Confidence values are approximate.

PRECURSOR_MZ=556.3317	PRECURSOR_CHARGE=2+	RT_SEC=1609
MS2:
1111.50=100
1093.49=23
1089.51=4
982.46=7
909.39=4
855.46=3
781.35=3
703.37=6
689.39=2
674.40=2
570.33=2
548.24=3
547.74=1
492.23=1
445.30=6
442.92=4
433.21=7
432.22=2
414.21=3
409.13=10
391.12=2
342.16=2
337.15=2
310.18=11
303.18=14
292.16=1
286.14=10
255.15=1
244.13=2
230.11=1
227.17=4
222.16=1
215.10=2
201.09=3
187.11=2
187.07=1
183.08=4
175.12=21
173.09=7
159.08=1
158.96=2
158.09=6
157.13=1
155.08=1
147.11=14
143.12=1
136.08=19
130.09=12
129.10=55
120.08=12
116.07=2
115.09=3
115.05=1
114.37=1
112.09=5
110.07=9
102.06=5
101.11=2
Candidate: KKDVAFIYK (confidence 0.99)
Modifications: none; Calculated mass: 1110.6437 Da; Explained intensity: 30%; Bonds covered: 4 of 8; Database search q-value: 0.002; Measured neutral mass: 1110.649 Da; Stretches of unproven order: D3-A5, F6-I7
Fragment ions:
  101.11 a1
  120.08 F immonium
  129.10 y1-H2O
  130.09 y1-NH3
  136.08 Y immonium
  147.11 y1
  292.16 y2-H2O
  310.18 y2
  570.33 y4
  855.46 y7

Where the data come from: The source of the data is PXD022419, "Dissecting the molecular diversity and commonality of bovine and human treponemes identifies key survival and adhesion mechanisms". Conditions of this sample: material: cell pellet. Proteins were cut into peptides with trypsin. The mass spectrometer was Q Exactive.